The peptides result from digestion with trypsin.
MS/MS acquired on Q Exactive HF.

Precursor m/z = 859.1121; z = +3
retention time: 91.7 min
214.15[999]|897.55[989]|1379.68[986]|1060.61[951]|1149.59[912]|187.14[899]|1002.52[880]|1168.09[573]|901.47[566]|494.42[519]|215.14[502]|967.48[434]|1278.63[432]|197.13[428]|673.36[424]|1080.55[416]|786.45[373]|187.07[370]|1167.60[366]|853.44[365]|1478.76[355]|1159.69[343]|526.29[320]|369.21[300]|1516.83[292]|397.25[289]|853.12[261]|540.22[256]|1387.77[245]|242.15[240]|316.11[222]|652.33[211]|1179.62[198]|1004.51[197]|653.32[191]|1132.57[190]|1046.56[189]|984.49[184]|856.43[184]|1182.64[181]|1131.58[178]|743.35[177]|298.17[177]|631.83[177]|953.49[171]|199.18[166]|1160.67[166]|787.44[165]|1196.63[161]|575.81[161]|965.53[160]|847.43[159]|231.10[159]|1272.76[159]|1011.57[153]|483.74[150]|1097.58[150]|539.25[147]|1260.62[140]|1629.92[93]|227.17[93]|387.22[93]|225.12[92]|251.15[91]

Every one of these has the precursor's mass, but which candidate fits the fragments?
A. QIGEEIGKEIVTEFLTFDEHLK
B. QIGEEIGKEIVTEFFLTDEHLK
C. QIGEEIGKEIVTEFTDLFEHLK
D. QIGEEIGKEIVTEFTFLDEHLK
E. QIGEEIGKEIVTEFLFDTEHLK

C, peptide QIGEEIGKEIVTEFTDLFEHLK.

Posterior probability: 0.99
Matched peaks:
mz,ion
214.15,a2
1379.68,y11
1149.59,y9
1002.52,y8
901.47,y7
967.48,b9-NH3
1278.63,y10
673.36,y5
1080.55,b10-NH3
786.45,y6
187.07,internal GE
1167.60,y20^2
853.44,precursor-NH3^3
1478.76,y12
526.29,y4
397.25,y3
853.12,precursor-H2O^3
540.22,b5-NH3
242.15,b2
316.11,internal GEE
652.33,b6-H2O
1179.62,b11-NH3
653.32,b6-NH3
1132.57,y9-NH3
984.49,b9
1131.58,y9-H2O
953.49,y16^2
1196.63,b11
231.10,internal TE
483.74,b9-H2O^2
1097.58,b10
539.25,b5-H2O
1260.62,y10-H2O
225.12,b2-NH3
251.15,internal HL